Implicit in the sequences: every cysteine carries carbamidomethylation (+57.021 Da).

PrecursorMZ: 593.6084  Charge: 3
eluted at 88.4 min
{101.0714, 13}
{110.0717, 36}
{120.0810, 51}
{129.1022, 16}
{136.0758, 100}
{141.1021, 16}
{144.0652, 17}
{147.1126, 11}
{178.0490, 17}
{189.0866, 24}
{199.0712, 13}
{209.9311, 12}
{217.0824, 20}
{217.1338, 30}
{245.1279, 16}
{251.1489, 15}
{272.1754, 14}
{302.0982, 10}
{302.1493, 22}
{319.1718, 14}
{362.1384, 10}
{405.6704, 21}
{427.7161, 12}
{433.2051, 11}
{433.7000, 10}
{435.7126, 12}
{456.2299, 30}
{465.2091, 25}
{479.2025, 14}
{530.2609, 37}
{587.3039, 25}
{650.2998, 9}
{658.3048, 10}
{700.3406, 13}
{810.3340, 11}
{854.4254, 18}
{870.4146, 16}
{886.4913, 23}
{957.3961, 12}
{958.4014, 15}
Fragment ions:
y3	319.1718
y4	456.2299
y7	870.4146
y7^2	435.7126
y12^2	700.3406
b2	217.0824
y3-17	302.1493
b2-18	199.0712
b3-18	362.1384
a2	189.0866
int. PF-28	217.1338
int. PF	245.1279
int. FGLD	433.2051
int. YPFG	465.2091
int. PFGLD	530.2609
immonium H	110.0717
immonium F	120.0810
immonium Y	136.0758
Peptide matches: {"DTYPFGLDPVW[Dioxidation]HGSR": "40%"}

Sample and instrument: The biological source of the sample is Arabidopsis thaliana. Recorded for this sample: strain: Columbia-0; genotype: wild type. Protease for the digest: trypsin. Note that the data were acquired on Q Exactive HF with HCD fragmentation.